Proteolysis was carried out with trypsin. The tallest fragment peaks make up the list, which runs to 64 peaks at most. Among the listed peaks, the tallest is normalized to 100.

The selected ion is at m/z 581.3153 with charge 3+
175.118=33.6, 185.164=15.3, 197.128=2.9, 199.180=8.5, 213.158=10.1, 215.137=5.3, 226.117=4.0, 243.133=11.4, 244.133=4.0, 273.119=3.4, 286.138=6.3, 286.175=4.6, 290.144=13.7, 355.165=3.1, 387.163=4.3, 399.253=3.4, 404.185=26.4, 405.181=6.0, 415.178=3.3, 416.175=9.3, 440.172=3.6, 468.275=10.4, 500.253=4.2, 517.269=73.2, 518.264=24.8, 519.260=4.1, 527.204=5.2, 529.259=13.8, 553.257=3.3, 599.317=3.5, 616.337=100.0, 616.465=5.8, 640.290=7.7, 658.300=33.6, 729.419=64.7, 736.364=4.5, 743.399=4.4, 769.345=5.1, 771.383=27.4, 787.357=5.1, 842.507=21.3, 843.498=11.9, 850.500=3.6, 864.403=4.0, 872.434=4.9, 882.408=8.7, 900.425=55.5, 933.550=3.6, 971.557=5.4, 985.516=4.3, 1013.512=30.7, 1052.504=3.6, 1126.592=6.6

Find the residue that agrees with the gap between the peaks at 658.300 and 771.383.
The distance between the peaks is 113.083, which fits the residue mass of leucine or isoleucine (L/I), 113.084.

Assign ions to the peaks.
175.118 -> y1 +R; 290.144 -> y2 +D; 404.185 -> y3 +N; 517.269 -> y4 +L; 616.337 -> y5 +V; 729.419 -> y6 +I; 842.507 -> y7 +I; 416.175 -> b4; 529.259 -> b5 +L; 658.300 -> b6 +E; 771.383 -> b7 +L; 900.425 -> b8 +E; 1013.512 -> b9 +I; 1126.592 -> b10 +I; 273.119 -> y2-NH3; 387.163 -> y3-NH3; 599.317 -> y5-NH3; 226.117 -> b2-H2O; 640.290 -> b6-H2O; 882.408 -> b8-H2O; 872.434 -> a8; 985.516 -> a9; 185.164 -> int(IV-CO); 213.158 -> int(IV); 215.137 -> int(LE-CO); 243.133 -> int(LE); 286.138 -> int(GDL); 415.178 -> int(GDLE)

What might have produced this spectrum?
DKGDLELEIIVLNDR
Match probability: 0.99